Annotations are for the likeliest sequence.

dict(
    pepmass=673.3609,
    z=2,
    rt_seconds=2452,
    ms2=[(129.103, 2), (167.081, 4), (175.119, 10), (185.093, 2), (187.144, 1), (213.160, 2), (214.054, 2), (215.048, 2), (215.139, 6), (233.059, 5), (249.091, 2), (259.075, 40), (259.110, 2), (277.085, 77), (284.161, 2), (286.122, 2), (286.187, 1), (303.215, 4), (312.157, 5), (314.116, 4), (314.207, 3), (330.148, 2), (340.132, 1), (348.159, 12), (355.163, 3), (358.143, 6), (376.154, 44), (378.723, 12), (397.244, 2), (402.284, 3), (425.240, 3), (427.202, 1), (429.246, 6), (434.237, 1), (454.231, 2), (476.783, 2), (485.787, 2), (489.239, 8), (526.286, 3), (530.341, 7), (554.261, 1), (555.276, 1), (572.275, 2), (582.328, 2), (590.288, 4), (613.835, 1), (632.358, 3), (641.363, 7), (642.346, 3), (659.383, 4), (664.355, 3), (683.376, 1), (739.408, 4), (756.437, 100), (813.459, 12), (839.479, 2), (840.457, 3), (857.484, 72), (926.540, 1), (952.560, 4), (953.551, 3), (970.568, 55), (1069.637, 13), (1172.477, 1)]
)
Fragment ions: {"y1": 175.119, "y2": 303.215, "y3": 402.284, "y4": 530.341, "y5": 659.383, "y6": 756.437, "y6^2+": 378.723, "y7": 857.484, "y7^2+": 429.246, "y8": 970.568, "y8^2+": 485.787, "y9": 1069.637, "b2": 277.085, "b3": 376.154, "b4": 489.239, "b5": 590.288, "y2-NH3": 286.187, "y6-NH3": 739.408, "y7-H2O": 839.479, "y7-NH3": 840.457, "y8-H2O": 952.560, "y8-NH3": 953.551, "y8-H2O^2+": 476.783, "b2-H2O": 259.075, "b3-CH4SO": 312.157, "b3-H2O": 358.143, "b4-CH4SO": 425.240, "b5-CH4SO": 526.286, "b5-H2O": 572.275, "a2": 249.091, "a3": 348.159, "precursor-CH4SO^2+": 641.363, "precursor-H2O^2+": 664.355, "internal LT-CO": 187.144, "internal VL": 213.160, "internal LT": 215.139, "internal VLT": 314.207, "internal PEQ": 355.163, "internal PEQV": 454.231, "internal PEQVK": 582.328}
Candidates: {"[+27.9949]-TM[+15.9949]VLTPEQVKR": 0.90}
Mods: formylation on the N-terminus and oxidation on M2; Calculated monoisotopic mass: 1344.7071 Da; Intensity explained: 90%; Backbone bonds with an ion: 9 of 10; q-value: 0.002; Neutral mass: 1344.707 Da

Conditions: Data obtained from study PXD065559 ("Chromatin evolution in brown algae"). Sample details: organism: Undaria pinnatifida; medium: Provasoli enriched seawater; extract: acid-extracted histones, in-gel trypsin digest; method: Orbitrap Astral, data-dependent acquisition. The protease used was trypsin. Tandem mass spectra were obtained by HCD.